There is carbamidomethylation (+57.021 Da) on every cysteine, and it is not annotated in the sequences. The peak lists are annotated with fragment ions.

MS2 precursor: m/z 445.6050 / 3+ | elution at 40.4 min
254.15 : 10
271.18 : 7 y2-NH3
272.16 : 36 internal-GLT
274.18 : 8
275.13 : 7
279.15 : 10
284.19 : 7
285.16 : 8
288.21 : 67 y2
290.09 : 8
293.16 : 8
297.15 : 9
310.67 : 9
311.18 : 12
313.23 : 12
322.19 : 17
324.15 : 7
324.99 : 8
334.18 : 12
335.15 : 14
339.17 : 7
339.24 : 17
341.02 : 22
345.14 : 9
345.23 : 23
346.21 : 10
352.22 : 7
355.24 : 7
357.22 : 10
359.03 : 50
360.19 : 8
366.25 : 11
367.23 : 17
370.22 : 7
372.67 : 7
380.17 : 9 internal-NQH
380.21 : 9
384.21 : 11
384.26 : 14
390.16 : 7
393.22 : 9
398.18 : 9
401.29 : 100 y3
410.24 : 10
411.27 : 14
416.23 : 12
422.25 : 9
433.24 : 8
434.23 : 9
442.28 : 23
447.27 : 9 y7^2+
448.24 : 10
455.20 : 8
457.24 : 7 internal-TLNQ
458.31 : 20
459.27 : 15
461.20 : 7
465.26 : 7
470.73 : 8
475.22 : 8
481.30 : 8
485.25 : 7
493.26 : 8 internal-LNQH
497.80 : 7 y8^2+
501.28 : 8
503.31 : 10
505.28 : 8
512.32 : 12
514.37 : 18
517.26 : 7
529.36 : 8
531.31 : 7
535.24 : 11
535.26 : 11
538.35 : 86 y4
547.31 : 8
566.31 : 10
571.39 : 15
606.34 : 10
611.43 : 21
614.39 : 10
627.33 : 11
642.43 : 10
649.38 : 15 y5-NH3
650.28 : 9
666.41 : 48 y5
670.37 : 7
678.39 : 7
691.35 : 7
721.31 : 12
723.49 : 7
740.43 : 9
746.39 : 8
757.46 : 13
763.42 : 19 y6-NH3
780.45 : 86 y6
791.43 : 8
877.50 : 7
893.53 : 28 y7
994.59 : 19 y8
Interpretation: AVGLTLNQHLLR
Match probability: 0.99
Modifications: none | Monoisotopic mass: 1333.7830 Da | Precursor mass error: +7.6 ppm | Explained intensity: 38% | Cleavages seen: 7 of 11 | Observed mass: 1333.793 Da | Residues whose order the peaks leave open: A1-L4, L11-R12

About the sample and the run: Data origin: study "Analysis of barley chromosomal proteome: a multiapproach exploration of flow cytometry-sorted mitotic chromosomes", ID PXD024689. This one is from Hordeum vulgare. Conditions of this sample: strain: Morex. Digestion: trypsin. Note that the instrument was maXis.